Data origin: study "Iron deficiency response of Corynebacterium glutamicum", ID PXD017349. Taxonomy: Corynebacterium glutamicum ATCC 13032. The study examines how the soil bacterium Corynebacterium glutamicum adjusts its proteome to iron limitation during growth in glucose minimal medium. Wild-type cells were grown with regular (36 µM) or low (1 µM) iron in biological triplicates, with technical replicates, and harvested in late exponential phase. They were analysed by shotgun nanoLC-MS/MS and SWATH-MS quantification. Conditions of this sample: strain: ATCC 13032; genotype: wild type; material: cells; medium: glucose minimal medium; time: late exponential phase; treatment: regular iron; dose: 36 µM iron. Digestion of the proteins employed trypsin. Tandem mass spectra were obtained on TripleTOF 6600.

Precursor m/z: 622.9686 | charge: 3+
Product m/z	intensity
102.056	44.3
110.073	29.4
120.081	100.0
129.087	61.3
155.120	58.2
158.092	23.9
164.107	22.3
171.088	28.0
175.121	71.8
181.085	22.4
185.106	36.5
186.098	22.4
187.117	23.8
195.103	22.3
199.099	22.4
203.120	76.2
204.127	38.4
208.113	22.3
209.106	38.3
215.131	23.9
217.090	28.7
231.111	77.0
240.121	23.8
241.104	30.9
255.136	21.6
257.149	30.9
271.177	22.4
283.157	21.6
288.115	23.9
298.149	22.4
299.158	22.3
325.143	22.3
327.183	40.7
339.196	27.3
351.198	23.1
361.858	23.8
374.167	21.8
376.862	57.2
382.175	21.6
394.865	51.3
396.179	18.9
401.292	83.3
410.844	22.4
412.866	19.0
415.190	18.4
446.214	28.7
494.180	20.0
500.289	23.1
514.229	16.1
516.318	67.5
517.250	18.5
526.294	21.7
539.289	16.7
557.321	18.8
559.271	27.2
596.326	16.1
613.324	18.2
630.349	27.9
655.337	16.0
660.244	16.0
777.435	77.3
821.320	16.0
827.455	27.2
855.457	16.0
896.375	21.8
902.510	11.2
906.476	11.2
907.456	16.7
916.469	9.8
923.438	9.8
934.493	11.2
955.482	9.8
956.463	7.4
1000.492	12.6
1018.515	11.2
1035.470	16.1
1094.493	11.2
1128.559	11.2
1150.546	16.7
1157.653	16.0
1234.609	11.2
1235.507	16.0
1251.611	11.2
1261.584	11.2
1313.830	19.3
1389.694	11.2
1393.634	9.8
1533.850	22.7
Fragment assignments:
Imm-E: 102.056
Imm-F: 120.081
y1-NH3: 158.092
y1: 175.121
a2: 203.120
y2-NH3: 271.177
y3: 401.292
y4: 516.318
y6: 777.435
y7: 906.476
y9: 1150.546
y10: 1251.611
Putative peptide: VMVSGAATDEEFNDLLR (99%)
Modified residues: none
Chemical formula: C79H127N21O29S
Share of listed intensity explained: 26%
Bonds covered: 7 of 16
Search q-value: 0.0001
Measured neutral mass: 1865.884 Da